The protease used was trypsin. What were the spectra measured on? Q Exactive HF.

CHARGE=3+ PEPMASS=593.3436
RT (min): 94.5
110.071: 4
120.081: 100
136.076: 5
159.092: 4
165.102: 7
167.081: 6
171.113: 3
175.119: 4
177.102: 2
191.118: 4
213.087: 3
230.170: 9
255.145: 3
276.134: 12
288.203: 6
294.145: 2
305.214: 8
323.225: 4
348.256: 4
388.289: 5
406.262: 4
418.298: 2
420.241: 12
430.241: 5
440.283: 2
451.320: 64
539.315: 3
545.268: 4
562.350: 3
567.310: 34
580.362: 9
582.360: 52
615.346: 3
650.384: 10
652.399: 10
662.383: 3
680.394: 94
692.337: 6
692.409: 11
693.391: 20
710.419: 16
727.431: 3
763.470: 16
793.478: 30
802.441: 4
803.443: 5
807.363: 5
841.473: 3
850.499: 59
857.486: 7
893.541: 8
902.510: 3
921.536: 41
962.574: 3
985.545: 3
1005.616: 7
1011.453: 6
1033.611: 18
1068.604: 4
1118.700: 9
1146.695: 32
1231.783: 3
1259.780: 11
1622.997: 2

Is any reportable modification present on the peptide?
Yes. To report: a TMTpro tag on the N-terminus and a TMTpro tag on K10.

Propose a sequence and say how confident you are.
[TMTpro]-DFLLGAFQMK[TMTpro] - almost certain, 99%

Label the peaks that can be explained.
451.320	y1+
582.360	y2+
710.419	y3+
857.486	y4+
985.545	y6+
420.241	b1+
567.310	b2+
680.394	b3+
793.478	b4+
850.499	b5+
921.536	b6+
1068.604	b7+
692.409	y3-H2O+
693.391	y3-NH3+
662.383	b3-H2O+
539.315	a2+
652.399	a3+
893.541	a6+
171.113	internal LG
276.134	internal FQ
120.081	Imm-F
305.214	intact tag

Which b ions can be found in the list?
b1, b2, b3, b4, b5, b6 and b7.